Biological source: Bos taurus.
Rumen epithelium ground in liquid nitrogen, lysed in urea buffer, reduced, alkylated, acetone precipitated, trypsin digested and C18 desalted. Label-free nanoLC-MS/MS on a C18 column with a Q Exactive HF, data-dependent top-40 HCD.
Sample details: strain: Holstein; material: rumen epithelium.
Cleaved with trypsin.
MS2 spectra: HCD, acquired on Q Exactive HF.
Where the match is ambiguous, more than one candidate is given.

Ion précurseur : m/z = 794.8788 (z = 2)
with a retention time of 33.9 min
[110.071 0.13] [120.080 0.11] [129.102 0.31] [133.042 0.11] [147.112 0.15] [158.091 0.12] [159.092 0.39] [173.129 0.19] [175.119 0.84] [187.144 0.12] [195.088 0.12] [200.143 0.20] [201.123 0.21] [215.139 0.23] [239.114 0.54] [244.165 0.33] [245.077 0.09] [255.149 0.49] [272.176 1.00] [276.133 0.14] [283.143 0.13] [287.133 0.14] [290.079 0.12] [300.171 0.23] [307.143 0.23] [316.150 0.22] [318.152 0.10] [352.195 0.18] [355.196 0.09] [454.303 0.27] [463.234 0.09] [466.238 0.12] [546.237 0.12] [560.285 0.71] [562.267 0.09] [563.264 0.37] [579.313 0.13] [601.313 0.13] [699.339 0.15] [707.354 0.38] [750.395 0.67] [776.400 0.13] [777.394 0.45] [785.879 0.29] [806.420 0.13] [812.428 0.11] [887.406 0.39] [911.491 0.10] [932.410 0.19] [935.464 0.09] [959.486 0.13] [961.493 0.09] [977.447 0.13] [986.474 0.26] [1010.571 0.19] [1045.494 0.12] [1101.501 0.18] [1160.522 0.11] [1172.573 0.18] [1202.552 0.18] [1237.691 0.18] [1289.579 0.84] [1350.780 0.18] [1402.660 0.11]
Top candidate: WLSTDVGNDVEEPK (0.99)
Molecular formula: C69H105N17O26
Share of listed intensity explained: 34%
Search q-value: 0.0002
From protein: Target of myb1 membrane trafficking protein (TOM1, A0A3Q1MAL1)
Location: 441-454
Measured neutral mass: 1587.743 Da
Fragment matches: y1-H2O = 129.102; y1 = 147.112; Imm-W = 159.092; y2 = 244.165; a2 = 272.176; b2 = 300.171; TDV internal = 316.150; y3-H2O = 355.196; y5 = 601.313; prec-H2O^2 = 785.879; y8 = 887.406; y9 = 986.474; y10 = 1101.501; y11 = 1202.552; y12 = 1289.579; y13 = 1402.660